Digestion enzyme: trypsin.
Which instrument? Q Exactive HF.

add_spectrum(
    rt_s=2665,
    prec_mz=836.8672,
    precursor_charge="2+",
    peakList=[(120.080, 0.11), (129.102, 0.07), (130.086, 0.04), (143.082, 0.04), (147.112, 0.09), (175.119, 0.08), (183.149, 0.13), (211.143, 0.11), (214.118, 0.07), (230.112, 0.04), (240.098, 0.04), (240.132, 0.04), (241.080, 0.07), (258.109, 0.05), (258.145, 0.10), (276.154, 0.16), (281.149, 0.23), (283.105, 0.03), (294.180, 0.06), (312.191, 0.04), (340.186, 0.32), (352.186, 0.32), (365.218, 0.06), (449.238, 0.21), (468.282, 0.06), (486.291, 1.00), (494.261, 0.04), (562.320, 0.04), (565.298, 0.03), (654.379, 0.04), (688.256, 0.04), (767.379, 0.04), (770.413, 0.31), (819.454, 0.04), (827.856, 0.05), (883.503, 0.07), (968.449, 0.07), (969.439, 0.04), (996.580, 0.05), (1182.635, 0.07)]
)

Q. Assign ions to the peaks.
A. {"147.11": "y1 +K", "294.18": "y2 +F", "365.22": "y3 +A", "494.26": "y4 +E", "565.30": "y5 +A", "767.38": "y7 +AM", "968.45": "y9 +SN", "258.11": "b2 +QE", "129.10": "y1-H2O", "130.09": "y1-NH3", "240.10": "b2-H2O", "241.08": "b2-NH3", "688.26": "b6-NH3", "230.11": "a2", "827.86": "precursor-H2O(2+)", "120.08": "F immonium"}

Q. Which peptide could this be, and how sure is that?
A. QEEGNFSNAMAEAFK, very strong

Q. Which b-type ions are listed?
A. b2.

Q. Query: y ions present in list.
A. y1, y2, y3, y4, y5, y7 and y9.